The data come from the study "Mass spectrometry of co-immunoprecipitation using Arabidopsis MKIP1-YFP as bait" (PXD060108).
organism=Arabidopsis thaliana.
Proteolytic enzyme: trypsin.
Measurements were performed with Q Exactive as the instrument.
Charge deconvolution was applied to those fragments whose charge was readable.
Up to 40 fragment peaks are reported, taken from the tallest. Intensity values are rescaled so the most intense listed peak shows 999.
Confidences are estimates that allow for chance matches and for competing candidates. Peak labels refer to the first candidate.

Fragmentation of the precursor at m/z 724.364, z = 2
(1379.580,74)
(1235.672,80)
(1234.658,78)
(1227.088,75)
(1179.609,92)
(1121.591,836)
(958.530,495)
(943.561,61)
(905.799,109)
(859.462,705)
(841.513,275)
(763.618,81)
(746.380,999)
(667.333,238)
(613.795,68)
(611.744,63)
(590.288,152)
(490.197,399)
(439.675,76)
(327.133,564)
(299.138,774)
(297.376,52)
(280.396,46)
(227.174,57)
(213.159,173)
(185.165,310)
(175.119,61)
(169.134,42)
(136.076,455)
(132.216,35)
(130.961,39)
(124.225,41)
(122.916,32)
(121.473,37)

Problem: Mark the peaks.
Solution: 175.119 -> y1, 590.288 -> y5, 746.380 -> y7, 859.462 -> y8, 958.530 -> y9, 1121.591 -> y10, 327.133 -> b2, 490.197 -> b3, 299.138 -> a2, 185.165 -> internal-VL-CO, 213.159 -> internal-VL, 136.076 -> immonium Y

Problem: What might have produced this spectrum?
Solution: YYYVLGVGQTER
Confidence: confident
Alternatives: none in contention

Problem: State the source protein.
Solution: Purple acid phosphatase 10 (PAP10, Q9SIV9), residues 133 to 144; the same sequence is also encoded elsewhere (other genes: 1).

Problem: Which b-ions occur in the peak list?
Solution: b2 and b3.

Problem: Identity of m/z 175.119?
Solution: m/z 175.119: y1, the last residue (R), charge 1+.

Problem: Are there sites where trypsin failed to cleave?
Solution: None.